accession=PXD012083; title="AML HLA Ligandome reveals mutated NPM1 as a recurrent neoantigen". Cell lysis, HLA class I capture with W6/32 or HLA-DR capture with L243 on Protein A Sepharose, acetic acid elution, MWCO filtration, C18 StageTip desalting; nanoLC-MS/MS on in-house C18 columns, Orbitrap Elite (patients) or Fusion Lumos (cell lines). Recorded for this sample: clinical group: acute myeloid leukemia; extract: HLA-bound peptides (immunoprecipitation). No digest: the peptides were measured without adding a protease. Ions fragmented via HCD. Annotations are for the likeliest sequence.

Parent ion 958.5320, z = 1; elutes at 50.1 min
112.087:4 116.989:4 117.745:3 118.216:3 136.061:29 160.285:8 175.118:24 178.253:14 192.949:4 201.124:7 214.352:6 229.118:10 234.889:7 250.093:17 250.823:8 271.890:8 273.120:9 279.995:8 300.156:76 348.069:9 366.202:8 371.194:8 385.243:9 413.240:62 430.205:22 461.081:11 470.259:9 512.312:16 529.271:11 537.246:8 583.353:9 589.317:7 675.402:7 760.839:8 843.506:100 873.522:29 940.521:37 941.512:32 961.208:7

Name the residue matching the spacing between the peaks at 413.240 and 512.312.
That is a gap of 99.072, so it matches valine (V) (residue mass 99.068).

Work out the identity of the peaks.
175.118 is y1 +R, 843.506 is y9, 229.118 is b2 +DI, 300.156 is b3 +A, 413.240 is b4 +L, 512.312 is b5 +V, 583.353 is b6 +A, 430.205 is y5-17, 529.271 is y6-17, 201.124 is a2, 385.243 is a4, 940.521 is parent-18, 941.512 is parent-17, 273.120 is internal AGGS, 112.087 is immonium R-17

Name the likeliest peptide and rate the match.
DIALVAGGSR, 0.99